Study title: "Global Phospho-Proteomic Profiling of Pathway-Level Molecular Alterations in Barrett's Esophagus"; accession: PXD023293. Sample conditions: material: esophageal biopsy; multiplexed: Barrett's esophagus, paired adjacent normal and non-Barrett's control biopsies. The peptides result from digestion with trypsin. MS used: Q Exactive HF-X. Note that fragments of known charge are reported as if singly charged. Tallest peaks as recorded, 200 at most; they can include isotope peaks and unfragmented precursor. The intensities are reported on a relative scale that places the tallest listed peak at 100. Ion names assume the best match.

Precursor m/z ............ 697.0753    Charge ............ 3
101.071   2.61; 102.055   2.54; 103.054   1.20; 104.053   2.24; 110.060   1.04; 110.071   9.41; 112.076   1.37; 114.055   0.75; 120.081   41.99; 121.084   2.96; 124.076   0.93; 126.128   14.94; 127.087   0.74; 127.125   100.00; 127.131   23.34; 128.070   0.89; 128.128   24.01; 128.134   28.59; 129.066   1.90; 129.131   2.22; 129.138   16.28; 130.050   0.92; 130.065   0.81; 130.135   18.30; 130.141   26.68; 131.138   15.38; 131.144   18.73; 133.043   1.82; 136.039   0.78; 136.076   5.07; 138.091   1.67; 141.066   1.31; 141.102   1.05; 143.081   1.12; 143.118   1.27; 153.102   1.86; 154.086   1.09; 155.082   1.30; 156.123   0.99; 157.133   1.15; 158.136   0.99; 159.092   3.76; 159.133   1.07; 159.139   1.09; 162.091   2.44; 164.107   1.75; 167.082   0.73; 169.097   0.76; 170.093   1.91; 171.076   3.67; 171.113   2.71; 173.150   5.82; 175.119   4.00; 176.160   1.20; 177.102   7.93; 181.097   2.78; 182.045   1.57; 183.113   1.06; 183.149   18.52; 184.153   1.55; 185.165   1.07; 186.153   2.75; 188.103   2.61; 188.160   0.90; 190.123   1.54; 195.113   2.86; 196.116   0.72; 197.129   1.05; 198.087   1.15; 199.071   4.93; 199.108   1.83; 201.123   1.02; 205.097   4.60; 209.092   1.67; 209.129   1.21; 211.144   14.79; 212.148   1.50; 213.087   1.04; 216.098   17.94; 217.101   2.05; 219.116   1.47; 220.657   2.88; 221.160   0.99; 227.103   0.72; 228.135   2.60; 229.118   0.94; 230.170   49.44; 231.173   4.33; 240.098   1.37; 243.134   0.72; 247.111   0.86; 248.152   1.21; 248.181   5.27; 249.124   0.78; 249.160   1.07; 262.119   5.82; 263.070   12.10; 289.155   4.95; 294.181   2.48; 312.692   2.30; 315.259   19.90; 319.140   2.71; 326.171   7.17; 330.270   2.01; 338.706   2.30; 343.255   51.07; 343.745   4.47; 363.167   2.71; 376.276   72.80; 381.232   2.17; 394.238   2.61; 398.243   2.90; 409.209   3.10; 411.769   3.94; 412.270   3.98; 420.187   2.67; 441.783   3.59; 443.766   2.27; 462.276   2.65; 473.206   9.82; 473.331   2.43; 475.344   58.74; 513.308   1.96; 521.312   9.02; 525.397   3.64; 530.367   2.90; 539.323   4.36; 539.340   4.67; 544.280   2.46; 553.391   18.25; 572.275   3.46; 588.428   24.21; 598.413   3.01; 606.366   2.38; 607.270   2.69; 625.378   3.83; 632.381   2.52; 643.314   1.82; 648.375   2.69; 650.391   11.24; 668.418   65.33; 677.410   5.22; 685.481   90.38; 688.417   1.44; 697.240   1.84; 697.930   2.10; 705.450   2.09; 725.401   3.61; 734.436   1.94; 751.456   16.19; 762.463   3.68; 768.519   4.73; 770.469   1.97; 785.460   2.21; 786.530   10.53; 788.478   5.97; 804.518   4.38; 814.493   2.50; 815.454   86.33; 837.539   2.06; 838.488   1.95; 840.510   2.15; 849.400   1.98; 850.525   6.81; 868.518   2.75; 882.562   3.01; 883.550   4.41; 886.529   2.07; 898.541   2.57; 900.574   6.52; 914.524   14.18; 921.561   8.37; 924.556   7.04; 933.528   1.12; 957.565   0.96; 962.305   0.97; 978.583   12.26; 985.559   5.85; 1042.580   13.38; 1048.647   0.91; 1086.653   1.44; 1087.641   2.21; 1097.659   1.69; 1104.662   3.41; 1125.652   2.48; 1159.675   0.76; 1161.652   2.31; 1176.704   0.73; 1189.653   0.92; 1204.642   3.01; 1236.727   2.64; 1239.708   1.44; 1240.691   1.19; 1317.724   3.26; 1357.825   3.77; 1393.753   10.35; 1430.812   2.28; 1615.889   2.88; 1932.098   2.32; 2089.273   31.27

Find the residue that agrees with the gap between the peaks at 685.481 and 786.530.
Gap 101.049: threonine (T), residue mass 101.048.

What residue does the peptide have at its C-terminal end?
Lysine, written K.

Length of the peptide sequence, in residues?
Number of residues: 15.

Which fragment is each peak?
376.276 (y1); 475.344 (y2); 588.428 (y3); 685.481 (y4); 786.530 (y5); 900.574 (y6); 1104.662 (y8); 343.255 (b1); 553.391 (b3); 668.418 (b4); 815.454 (b5); 914.524 (b6); 985.559 (b7); 1042.580 (b8); 1189.653 (b9); 768.519 (y5-H2O); 882.562 (y6-H2O); 883.550 (y6-NH3); 441.783 (y6-H2O^2); 1086.653 (y8-H2O); 1087.641 (y8-NH3); 751.456 (b5-CH4SO); 850.525 (b6-CH4SO); 921.561 (b7-CH4SO); 978.583 (b8-CH4SO); 1125.652 (b9-CH4SO); 315.259 (a1); 525.397 (a3); 886.529 (a6); 957.565 (a7); 1161.652 (a9); 101.071 (AG-CO internal); 129.066 (AG internal); 143.118 (VA-CO internal); 171.113 (VA internal); 177.102 (GF-CO internal); 181.097 (TP-H2O internal); 183.149 (PL-CO internal); 188.103 (NT-CO internal); 198.087 (NT-H2O internal); 199.108 (TP internal); 201.123 (LD-CO internal); 205.097 (GF internal); 211.144 (PL internal); 216.098 (NT internal); 219.116 (M(+15.99)V-CO internal); 228.135 (VAG internal); 229.118 (LD internal); 247.111 (M(+15.99)V internal); 262.119 (FN internal); 263.070 (DM(+15.99) internal); 319.140 (GFN internal); 326.171 (PLD internal); 363.167 (FNT internal); 420.187 (GFNT internal); 473.206 (PLDM(+15.99) internal); 572.275 (PLDM(+15.99)V internal); 643.314 (PLDM(+15.99)VA internal); 104.053 (imm(M)); 120.081 (imm(F)); 230.170 (cleaved tag); 126.128 (tag reporter); 127.125 (tag reporter); 127.131 (tag reporter); 128.128 (tag reporter); 128.134 (tag reporter); 129.131 (tag reporter); 129.138 (tag reporter); 130.135 (tag reporter); 130.141 (tag reporter); 131.138 (tag reporter); 131.144 (tag reporter); 121.084 (imm(F)+i); 184.153 (PL-CO internal+i); 212.148 (PL internal+i); 217.101 (NT internal+i); 231.173 (cleaved tag+i)

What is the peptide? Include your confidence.
(+229.16)-IPLDM(+15.99)VAGFNTPLVK(+229.16) (prob. 0.99)

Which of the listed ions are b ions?
b1, b3, b4, b5, b6, b7, b8 and b9.

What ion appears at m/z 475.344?
The peak at m/z 475.344 is assigned to y2, which represents the last 2 residues (VK), charge 1+.

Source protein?
BPI fold-containing family B member 1 (BPIFB1, Q8TDL5), residues 112 to 126.